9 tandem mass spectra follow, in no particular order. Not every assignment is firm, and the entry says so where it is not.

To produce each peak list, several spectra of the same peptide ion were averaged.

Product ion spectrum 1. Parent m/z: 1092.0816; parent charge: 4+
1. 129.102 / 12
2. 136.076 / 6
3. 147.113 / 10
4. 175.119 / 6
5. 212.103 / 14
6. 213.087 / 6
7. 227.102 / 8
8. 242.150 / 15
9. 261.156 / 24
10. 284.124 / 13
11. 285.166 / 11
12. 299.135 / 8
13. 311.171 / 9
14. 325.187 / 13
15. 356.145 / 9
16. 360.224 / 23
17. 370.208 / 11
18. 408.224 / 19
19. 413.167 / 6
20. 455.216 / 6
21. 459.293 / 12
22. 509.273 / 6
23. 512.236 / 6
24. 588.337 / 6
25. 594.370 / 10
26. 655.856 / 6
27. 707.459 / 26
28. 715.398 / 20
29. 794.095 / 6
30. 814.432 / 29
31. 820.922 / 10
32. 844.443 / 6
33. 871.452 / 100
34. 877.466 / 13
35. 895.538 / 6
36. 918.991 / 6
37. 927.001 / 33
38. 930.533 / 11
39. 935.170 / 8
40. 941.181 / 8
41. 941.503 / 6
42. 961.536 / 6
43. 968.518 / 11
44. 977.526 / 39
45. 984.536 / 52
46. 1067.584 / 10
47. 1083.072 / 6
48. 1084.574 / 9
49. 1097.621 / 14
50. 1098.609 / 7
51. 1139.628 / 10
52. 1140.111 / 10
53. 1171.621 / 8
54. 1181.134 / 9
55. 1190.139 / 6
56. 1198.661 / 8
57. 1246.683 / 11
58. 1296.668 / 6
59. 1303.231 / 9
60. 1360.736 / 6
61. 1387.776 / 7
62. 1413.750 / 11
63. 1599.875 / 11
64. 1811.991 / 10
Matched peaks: y1 (147.113) | y2 (261.156) | y3 (360.224) | y4 (459.293) | y5 (588.337) | y7 (814.432) | y8 (871.452) | y9 (984.536) | y10 (1097.621) | y11 (1198.661) | y13 (1413.750) | b3 (285.166) | b6 (594.370) | b7 (707.459) | b9 (895.538) | b11 (1067.584) | b13^2 (655.856) | b16^2 (820.922) | b17^2 (877.466) | b18^2 (927.001) | b19^2 (977.526) | b21^2 (1083.072) | b23^2 (1190.139) | b24^2 (1246.683) | b25^2 (1303.231) | b26^2 (1360.736) | b27^3 (941.181) | y1-18 (129.102) | b19-18^2 (968.518) | b23-18^2 (1181.134) | internal PN (212.103) | internal PE (227.102) | internal QL (242.150) | internal GPE (284.124) | internal PNI (325.187) | internal PEE (356.145) | internal GPEE (413.167) | internal PEEV (455.216) | b27^3 iso1 (941.503) | y10 iso1 (1098.609)
Putative peptide: AGRPVLISTGDKDMAQLVTPNITLIN[+0.9840]TMTNTILGPEEVVNK (90%) or AGRPVLISTGDKDMAQLVTPNITLINTMTN[+0.9840]TILGPEEVVNK (10%)
Positional isomers that this scan does not fully resolve.
Intensity explained: 75% | Bond coverage: 27 of 40

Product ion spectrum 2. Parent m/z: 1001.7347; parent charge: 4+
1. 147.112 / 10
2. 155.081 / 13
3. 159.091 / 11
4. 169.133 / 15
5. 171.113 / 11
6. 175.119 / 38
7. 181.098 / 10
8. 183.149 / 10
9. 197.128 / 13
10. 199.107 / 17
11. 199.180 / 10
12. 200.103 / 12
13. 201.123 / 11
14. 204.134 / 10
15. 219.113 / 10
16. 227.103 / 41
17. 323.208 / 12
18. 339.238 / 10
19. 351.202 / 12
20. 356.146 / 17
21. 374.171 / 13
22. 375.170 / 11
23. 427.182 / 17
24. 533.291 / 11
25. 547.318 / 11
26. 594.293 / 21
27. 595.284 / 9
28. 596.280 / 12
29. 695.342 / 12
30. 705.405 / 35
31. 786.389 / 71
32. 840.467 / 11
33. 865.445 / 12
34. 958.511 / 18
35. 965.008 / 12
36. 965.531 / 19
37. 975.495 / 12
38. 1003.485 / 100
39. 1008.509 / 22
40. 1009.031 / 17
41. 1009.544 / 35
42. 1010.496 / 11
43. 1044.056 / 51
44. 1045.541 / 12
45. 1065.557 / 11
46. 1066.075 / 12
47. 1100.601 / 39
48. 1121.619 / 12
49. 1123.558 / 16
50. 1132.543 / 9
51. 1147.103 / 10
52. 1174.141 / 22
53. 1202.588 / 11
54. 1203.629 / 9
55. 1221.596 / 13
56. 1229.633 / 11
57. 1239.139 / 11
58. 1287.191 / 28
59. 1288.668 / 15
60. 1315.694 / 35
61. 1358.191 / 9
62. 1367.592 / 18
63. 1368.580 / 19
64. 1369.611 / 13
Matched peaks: y1 (175.119) | y5 (596.280) | y6 (695.342) | y8 (1010.496) | y11 (1367.592) | y21^2 (1229.633) | b2 (219.113) | imm. W (159.091) | y11 iso1 (1368.580)
Putative peptide: AFNN[+0.9840]YGLPIPTATGGATQSGYLTLNLPEMWEVSGYNR (25%) or AFN[+0.9840]NYGLPIPTATGGATQSGYLTLNLPEMWEVSGYNR (20%) or AFNNYGLPIPTATGGATQSGYLTLN[+0.9840]LPEMWEVSGYNR (15%)
Positional isomers that this scan does not fully resolve.

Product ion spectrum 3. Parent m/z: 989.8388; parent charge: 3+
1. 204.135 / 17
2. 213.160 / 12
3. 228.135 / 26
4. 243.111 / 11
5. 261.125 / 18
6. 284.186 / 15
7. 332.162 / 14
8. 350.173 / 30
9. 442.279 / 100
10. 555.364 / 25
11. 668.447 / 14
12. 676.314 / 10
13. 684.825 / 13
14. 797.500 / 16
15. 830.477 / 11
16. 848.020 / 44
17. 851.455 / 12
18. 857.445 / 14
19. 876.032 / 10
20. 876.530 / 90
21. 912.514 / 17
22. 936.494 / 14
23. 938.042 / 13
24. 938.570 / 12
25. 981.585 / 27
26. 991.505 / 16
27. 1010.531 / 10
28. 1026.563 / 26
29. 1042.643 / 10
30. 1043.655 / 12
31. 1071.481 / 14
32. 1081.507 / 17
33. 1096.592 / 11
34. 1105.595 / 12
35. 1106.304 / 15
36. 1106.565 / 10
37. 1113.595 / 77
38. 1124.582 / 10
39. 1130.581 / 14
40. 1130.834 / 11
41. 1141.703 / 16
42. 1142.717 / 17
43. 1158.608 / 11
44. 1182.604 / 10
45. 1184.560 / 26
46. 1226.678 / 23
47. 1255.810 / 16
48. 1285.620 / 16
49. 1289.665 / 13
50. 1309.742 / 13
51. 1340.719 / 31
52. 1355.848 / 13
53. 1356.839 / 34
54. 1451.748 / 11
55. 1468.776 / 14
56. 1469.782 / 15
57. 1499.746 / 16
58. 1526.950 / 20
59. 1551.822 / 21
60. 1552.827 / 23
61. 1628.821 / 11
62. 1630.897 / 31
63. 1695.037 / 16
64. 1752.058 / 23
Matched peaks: y4 (442.279) | y5 (555.364) | y6 (668.447) | y7 (797.500) | y8 (912.514) | y9 (1026.563) | y10 (1113.595) | y11 (1226.678) | y12 (1340.719) | y13 (1468.776) | b10 (1071.481) | b11 (1184.560) | b12 (1285.620) | b14 (1499.746) | y13-17 (1451.748) | b13-18^2 (684.825) | y13 iso1 (1469.782)
Putative peptide: AGN[+0.9840]DAN[+0.9840]RQELLTTLQNLSNDELLPVAR (95%)
Intensity explained: 35% | Bond coverage: 13 of 26

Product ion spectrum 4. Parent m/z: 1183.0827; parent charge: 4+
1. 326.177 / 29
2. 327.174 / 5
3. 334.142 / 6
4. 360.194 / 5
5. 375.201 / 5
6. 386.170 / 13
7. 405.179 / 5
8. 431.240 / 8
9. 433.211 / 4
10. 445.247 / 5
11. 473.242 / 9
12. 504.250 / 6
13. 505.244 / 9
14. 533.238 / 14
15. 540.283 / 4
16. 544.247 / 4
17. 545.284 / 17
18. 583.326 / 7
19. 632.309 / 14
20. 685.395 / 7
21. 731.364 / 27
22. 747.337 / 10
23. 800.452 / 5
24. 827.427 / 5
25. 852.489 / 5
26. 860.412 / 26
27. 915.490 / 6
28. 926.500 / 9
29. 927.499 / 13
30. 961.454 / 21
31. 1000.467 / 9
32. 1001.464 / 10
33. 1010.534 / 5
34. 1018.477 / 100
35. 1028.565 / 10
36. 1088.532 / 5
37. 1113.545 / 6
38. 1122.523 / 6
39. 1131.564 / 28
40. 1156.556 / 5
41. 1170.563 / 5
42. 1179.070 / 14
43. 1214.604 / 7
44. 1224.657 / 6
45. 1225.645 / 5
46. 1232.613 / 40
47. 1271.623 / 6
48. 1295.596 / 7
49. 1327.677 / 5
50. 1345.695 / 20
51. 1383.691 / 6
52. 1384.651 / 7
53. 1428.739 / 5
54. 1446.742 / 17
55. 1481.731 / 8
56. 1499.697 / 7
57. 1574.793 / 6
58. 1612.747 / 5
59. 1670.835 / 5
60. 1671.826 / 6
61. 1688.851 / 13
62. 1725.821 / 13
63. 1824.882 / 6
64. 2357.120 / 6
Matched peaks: y3 (431.240) | y4 (545.284) | y5 (731.364) | y7 (961.454) | y8 (1018.477) | y9 (1131.564) | y10 (1232.613) | y11 (1345.695) | y12 (1446.742) | y13 (1574.793) | y14 (1688.851) | y31^3 (1214.604) | b4 (386.170) | b5 (533.238) | b6 (632.309) | b7 (747.337) | b8 (860.412) | b10 (1088.532) | b20^2 (1122.523) | b21 (2357.120) | b21^2 (1179.070) | y8-18 (1000.467) | y9-18 (1113.545) | y11-18 (1327.677) | y12-18 (1428.739) | y14-18 (1670.835) | y14-17 (1671.826) | a5 (505.244) | internal PID (326.177) | internal VM[+15.9949]L (360.194) | internal PIDF (473.242) | internal PIDFLV (685.395) | y8-18 iso1 (1001.464)
Putative peptide: AAQDFVDIDLDDVM[+15.9949]LHSEVNLPIDFLVNQTLTLGTEWNQQR (90%)
Intensity explained: 73% | Bond coverage: 19 of 40

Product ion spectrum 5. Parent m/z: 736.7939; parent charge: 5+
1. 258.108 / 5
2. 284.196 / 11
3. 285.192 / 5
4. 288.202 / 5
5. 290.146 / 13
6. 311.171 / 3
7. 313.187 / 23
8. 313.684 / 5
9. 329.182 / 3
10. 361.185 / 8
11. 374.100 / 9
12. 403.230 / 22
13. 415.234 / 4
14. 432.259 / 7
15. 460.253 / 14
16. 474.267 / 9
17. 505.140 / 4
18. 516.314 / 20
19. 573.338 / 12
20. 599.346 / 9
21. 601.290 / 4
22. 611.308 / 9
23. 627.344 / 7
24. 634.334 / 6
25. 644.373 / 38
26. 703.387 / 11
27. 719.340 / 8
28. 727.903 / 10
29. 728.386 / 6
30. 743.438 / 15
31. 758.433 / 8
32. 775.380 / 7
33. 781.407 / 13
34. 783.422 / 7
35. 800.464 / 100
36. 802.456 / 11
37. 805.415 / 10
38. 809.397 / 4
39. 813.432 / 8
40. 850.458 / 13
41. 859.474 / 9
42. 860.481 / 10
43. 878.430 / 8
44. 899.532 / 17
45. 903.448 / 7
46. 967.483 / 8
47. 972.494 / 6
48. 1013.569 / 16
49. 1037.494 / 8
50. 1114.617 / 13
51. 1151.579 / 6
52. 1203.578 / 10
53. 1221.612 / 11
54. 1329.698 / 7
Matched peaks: y2 (290.146) | y3 (403.230) | y4 (516.314) | y5 (644.373) | y6 (743.438) | y7 (800.464) | y8 (899.532) | y9 (1013.569) | y10 (1114.617) | y13 (1329.698) | b4 (313.187) | b5 (460.253) | b6 (573.338) | b9 (802.456) | b17^2 (805.415) | y5-17 (627.344) | y5-18^2 (313.684) | y7-17 (783.422) | a4 (285.192) | a5 (432.259) | internal VLA (284.196) | internal LQS-18 (311.171) | internal LQS (329.182)
Putative peptide: AAVAFLGTAIDAGHTNVLALQSSAAGSATNVGVQILDR (90%)
Intensity explained: 61% | Bond coverage: 15 of 37

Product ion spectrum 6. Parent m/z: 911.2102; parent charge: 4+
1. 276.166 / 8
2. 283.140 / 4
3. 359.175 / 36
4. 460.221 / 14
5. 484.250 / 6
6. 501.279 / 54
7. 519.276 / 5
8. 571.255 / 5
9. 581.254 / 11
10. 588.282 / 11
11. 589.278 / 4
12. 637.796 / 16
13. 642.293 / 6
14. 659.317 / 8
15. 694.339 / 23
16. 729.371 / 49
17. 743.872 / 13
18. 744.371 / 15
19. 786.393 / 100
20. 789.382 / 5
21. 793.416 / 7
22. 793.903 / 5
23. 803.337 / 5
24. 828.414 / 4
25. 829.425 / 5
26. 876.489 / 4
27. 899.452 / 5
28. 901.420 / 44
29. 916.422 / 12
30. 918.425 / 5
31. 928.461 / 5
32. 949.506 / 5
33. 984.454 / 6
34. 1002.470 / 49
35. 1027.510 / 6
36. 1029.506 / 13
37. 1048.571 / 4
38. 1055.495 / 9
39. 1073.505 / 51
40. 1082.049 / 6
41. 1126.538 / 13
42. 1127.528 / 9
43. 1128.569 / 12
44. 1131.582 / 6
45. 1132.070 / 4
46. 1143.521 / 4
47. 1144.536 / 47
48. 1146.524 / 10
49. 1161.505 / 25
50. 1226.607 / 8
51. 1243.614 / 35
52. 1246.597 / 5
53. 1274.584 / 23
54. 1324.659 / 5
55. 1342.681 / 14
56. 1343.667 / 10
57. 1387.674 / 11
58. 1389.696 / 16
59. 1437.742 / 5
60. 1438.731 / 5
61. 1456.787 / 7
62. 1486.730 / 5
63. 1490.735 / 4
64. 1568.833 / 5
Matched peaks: y7 (876.489) | y9 (1048.571) | y12 (1389.696) | y13 (1490.735) | y14-18^2 (786.393) | y23-18^2 (1243.614)
Putative peptide: AMPNTPALVN[+0.9840]AGMTSVTPNALVTPEDTADVLNIFR (25%) or AMPN[+0.9840]TPALVNAGMTSVTPNALVTPEDTADVLNIFR (20%) or AMPNTPALVNAGMTSVTPN[+0.9840]ALVTPEDTADVLNIFR (15%)
Positional isomers that this scan does not fully resolve.

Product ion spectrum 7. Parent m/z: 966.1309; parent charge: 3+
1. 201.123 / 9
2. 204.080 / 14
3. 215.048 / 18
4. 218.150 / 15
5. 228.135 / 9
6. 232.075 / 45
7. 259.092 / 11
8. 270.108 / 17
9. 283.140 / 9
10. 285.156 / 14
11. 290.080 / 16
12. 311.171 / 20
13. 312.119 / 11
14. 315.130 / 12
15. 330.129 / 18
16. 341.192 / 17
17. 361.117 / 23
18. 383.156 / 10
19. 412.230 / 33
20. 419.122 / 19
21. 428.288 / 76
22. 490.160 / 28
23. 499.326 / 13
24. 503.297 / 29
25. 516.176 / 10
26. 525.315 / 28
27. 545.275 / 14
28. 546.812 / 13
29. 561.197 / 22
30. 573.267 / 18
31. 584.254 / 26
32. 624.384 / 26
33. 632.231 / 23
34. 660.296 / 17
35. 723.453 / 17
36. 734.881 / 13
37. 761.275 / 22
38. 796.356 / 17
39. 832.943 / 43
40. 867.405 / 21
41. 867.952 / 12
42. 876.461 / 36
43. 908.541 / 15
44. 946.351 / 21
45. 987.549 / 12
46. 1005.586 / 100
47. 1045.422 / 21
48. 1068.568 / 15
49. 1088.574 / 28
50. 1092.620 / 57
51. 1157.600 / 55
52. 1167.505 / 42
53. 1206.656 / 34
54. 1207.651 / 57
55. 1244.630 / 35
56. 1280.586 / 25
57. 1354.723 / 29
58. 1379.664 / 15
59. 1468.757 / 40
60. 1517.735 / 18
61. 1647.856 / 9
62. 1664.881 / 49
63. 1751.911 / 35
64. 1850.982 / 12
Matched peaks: y3 (341.192) | y4 (412.230) | y5 (525.315) | y6 (624.384) | y7 (723.453) | y9 (908.541) | y10 (1005.586) | y10^2 (503.297) | y11 (1092.620) | y11^2 (546.812) | y12 (1207.651) | y13 (1354.723) | y14 (1468.757) | y14^2 (734.881) | y16 (1664.881) | y16^2 (832.943) | y17 (1751.911) | y17^2 (876.461) | y18 (1850.982) | y21^2 (1068.568) | b2 (232.075) | b3 (361.117) | b4 (490.160) | b5 (561.197) | b6 (632.231) | b7 (761.275) | y16-17 (1647.856) | y17-17^2 (867.952) | a2 (204.080) | internal QV (228.135) | internal EE (259.092) | internal PGQ (283.140) | internal GQV (285.156) | internal C[+57.0215]E (290.080) | internal PVN (311.171) | internal EEA-18 (312.119) | internal EEA (330.129) | internal C[+57.0215]EE (419.122) | internal PVNFN[+0.9840] (573.267) | internal PVNFN[+0.9840]S (660.296)
Putative peptide: AC[+57.0215]EEAAEGQ[+0.9840]VVSPVNFN[+0.9840]SPGQVVIAGHK (95%)
Intensity explained: 65% | Bond coverage: 20 of 27

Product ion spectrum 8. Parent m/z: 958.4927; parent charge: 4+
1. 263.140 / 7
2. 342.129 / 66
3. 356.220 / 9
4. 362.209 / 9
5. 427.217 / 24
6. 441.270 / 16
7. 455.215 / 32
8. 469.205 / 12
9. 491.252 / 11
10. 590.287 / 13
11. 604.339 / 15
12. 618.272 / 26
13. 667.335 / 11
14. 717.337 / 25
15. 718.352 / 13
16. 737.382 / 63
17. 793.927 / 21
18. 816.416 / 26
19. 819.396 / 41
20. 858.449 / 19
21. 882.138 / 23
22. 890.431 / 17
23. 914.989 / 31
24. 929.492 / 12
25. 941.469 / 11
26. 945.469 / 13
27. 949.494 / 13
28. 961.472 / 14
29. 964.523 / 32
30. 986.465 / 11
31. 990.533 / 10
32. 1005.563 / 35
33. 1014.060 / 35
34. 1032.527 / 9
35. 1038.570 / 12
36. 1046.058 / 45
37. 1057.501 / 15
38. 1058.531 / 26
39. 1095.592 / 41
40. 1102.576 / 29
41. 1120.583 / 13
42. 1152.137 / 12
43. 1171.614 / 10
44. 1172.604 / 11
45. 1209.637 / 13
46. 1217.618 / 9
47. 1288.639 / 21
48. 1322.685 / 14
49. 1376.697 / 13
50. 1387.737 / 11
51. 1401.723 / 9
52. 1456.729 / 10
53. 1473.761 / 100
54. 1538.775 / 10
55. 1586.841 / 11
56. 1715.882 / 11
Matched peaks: y10 (1102.576) | y12 (1288.639) | y13 (1401.723) | y14 (1538.775) | y20^2 (1046.058) | y21^2 (1095.592) | y22^2 (1152.137) | y27^2 (1387.737) | b9 (986.465) | b10 (1057.501) | y6-17 (717.337) | y10-64 (1038.570) | y20-64^2 (1014.060) | y6-17 iso1 (718.352)
Putative peptide: AC[+57.0215]LNDAVELAPGDTTLVPTGLAIHIADPSLAAMM[+15.9949]LPR (45%) or AC[+57.0215]LNDAVELAPGDTTLVPTGLAIHIADPSLAAM[+15.9949]MLPR (40%)
Positional isomers that this scan does not fully resolve.

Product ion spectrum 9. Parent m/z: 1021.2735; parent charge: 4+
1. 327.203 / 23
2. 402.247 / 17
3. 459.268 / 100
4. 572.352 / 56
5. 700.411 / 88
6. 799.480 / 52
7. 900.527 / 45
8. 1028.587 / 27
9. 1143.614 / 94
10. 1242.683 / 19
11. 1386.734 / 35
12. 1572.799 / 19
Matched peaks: y3 (402.247) | y4 (459.268) | y5 (572.352) | y6 (700.411) | y7 (799.480) | y8 (900.527) | y9 (1028.587) | y10 (1143.614) | y11 (1242.683) | y13 (1386.734) | y15 (1572.799) | b4 (327.203)
Putative peptide: ALAAATTVNGGTVHFKGEVVNAAC[+57.0215]AVDAGSVDQTVQLGQVR (90%)
Intensity explained: 100% | Bond coverage: 12 of 40

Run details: The specimen is from Escherichia coli. Tandem mass spectra were obtained by HCD.